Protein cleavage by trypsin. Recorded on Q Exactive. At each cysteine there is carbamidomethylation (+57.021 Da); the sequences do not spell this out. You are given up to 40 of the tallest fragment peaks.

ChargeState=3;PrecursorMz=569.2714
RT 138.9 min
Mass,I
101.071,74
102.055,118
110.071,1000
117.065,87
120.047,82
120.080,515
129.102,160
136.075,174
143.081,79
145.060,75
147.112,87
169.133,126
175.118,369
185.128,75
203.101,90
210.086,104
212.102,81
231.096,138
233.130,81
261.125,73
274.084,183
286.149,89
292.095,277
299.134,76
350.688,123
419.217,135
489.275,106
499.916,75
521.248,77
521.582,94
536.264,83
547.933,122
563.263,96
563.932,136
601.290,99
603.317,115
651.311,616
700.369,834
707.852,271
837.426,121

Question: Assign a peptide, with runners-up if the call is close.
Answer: GSM[Oxidation]ITESFHPNSVQR, 99%

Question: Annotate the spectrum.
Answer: [(101.071, "imm(Q)"), (102.055, "imm(E)"), (110.071, "imm(H)"), (117.065, "a2+"), (120.080, "imm(F)"), (145.060, "b2+"), (175.118, "y1+"), (203.101, "internal-TE-CO"), (212.102, "internal-PN"), (231.096, "internal-TE"), (233.130, "internal-M[Oxidation]I-CO"), (261.125, "internal-M[Oxidation]I"), (274.084, "b3-H2O+"), (286.149, "y2-NH3+"), (292.095, "b3+"), (299.134, "internal-PNS"), (350.688, "y6++"), (419.217, "y7++"), (489.275, "y4+"), (521.248, "y13+++"), (521.582, "y13+++ iso1"), (536.264, "y9++"), (547.933, "parent-CH4SO+++"), (563.263, "parent-H2O+++"), (603.317, "y5+"), (651.311, "y11++"), (700.369, "y6+"), (707.852, "y12++"), (837.426, "y7+")]